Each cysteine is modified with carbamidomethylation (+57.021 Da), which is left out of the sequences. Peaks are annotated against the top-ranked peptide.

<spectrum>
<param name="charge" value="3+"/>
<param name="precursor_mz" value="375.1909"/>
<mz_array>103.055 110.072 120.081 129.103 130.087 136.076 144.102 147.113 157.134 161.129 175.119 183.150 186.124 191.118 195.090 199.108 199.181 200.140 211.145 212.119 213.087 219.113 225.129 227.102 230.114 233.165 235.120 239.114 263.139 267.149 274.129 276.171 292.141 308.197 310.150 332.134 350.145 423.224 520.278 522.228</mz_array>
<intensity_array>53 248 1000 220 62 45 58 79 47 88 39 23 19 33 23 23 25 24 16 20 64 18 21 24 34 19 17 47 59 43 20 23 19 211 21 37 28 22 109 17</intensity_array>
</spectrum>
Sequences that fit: unidentified

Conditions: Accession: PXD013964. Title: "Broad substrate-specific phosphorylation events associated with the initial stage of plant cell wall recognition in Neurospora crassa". Taxonomy: Neurospora crassa. Sample conditions: strain: FGSC 2489; genotype: wild type; medium: Vogel's salts, pre-grown on 2% sucrose; treatment: D-galacturonic acid + L-rhamnose; dose: 1 mM each; time: 2 minute. Digestion of the proteins employed trypsin. MS/MS acquired on Q Exactive.